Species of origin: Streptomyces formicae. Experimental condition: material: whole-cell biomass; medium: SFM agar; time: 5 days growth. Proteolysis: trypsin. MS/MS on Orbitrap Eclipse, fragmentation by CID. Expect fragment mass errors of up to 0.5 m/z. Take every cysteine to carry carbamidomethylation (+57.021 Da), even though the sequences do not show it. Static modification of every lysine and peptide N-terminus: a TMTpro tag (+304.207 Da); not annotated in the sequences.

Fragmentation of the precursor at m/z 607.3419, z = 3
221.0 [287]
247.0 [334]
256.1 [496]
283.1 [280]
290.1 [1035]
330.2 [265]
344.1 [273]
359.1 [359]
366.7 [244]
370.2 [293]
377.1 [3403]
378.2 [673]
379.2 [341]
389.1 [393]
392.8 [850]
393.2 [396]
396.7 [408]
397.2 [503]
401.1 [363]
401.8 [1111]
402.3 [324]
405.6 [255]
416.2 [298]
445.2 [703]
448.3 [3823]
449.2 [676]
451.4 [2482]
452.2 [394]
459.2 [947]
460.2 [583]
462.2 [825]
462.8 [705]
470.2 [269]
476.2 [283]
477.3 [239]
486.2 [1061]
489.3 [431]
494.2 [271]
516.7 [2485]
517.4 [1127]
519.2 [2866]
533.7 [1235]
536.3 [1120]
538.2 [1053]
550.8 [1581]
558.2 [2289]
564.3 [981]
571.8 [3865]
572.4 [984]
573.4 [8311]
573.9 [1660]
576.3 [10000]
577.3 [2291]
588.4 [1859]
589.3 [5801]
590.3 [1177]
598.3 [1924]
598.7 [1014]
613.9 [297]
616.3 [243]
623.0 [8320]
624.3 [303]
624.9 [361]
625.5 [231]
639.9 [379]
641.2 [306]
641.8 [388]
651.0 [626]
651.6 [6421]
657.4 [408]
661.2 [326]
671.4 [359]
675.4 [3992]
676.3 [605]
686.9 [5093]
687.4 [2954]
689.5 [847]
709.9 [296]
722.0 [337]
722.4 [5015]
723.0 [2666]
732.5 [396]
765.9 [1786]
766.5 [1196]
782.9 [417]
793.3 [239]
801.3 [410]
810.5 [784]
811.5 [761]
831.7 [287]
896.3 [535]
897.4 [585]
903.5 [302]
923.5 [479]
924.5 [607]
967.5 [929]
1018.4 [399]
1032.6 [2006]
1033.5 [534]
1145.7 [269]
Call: ALVTLDDLVGAASDR (very strong, 99%)
Molecular formula: C72[13C]7H135N19[15N]2O27
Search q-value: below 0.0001
What each peak is:
mz,ion
290.1,y2
359.1,y3-H2O
377.1,y3
378.2,y3 isotope
401.8,b5++
448.3,y4
449.2,y4 isotope
489.3,b2
516.7,b7++
519.2,y5
558.2,y6-H2O
564.3,b8-H2O++
573.4,b8++
576.3,y6
577.3,y6 isotope
588.4,b3
623.0,b9++
651.6,b10++
671.4,b4-H2O
675.4,y7
676.3,y7 isotope
686.9,b11++
689.5,b4
722.4,b12++
765.9,b13++
903.5,y9
1018.4,y10
1032.6,b7
1033.5,b7 isotope
1145.7,b8